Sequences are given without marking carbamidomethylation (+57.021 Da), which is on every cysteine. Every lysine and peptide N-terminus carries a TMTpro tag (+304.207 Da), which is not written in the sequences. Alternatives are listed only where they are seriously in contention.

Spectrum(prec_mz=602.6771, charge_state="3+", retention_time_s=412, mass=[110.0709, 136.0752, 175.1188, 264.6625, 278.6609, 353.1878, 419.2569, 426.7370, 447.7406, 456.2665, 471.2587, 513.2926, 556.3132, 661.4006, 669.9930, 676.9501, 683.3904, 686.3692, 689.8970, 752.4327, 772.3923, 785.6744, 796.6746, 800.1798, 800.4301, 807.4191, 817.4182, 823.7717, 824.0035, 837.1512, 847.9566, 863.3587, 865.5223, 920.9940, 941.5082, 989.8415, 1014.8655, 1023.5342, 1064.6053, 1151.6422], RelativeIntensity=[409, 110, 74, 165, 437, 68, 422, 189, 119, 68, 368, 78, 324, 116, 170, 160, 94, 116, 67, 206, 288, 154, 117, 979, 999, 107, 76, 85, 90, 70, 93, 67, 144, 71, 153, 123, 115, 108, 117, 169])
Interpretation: NHVSQAIYLLTSR
Match confidence: high, 99%
Precursor error: -1.4 ppm
Explained intensity: 40%
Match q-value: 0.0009
Protein: Protein rogdi homolog (ROGDI, Q9GZN7)
Residues: 118-130
Precursor neutral mass: 1805.009 Da
Peaks accounted for: 175.1188: y1 +R | 752.4327: y6 | 865.5223: y7 +I | 1064.6053: y9 +QA | 1151.6422: y10 +S | 419.2569: b1 +N | 556.3132: b2 +H | 278.6609: b2^2 | 941.5082: b6 | 471.2587: b6^2 | 426.7370: b5-18^2 | 110.0709: immonium H | 136.0752: immonium Y

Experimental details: organism=Homo sapiens. Urea lysis, LysC/trypsin digestion, HLB desalting, TMT labelling with a pooled internal standard per batch, high-pH reversed-phase offline fractionation, nano C18 180-min gradient, data-dependent HCD MS/MS on Orbitrap Astral. The sample: run type: fraction series; material: spinal cord tissue; extract: high-pH reversed-phase peptide fraction; fraction: 25. Cleavage enzyme: trypsin. MS instrument: Orbitrap Astral | fragmentation: HCD.